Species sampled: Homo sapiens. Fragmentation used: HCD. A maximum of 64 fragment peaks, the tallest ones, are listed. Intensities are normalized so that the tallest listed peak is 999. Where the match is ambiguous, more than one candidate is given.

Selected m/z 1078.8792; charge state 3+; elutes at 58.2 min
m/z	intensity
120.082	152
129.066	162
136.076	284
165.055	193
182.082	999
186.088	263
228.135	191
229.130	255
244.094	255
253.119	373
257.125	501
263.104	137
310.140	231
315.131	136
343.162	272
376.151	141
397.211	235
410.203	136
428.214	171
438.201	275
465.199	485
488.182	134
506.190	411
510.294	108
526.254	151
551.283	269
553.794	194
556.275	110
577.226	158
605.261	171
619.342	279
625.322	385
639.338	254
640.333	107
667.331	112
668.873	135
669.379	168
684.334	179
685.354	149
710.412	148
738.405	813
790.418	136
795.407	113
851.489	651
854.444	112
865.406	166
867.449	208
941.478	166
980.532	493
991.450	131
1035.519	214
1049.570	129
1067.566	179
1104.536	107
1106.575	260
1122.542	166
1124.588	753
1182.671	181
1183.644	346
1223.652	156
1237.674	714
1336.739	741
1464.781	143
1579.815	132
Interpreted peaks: 182.082 [y1 +Y] | 253.119 [y2 +A] | 310.140 [y3 +G] | 438.201 [y5 +GA] | 551.283 [y6 +L] | 865.406 [y9 +GQE] | 1035.519 [y11 +GI] | 1122.542 [y12 +S] | 510.294 [b5] | 639.338 [b6 +E] | 738.405 [b7 +V] | 851.489 [b8 +I] | 980.532 [b9 +E] | 1067.566 [b10 +S] | 1124.588 [b11 +G] | 1237.674 [b12 +L] | 1336.739 [b13 +V] | 1579.815 [b15 +QD] | 1104.536 [y12-H2O] | 1106.575 [b11-H2O] | 710.412 [a7] | 129.066 [internal GA] | 186.088 [internal GQ] | 228.135 [internal VQ] | 244.094 [internal QD] | 257.125 [internal GAGA] | 263.104 [internal DF] | 315.131 [internal GQE] | 343.162 [internal VQD] | 397.211 [internal PLAD] | 428.214 [internal IGQE] | 506.190 [internal QDFD] | 526.254 [internal PLADE] | 625.322 [internal PLADEV] | 120.082 [Imm-F] | 136.076 [Imm-Y]
Peptide: LPLADEVIESGLVQDFDASLSGIGQELGAGAY
Confidence in the match: 99%
Modified residues: none
Elemental formula: C143H224N34O51
Calculated monoisotopic mass: 3233.5980 Da
Precursor mass error: +5.5 ppm
Explained intensity: 70%
Cleavages seen: 18 of 31
Protein: Alpha-globin transcription factor CP2 (TFCP2, Q12800)
Organism: Homo sapiens
Measured neutral mass: 3233.616 Da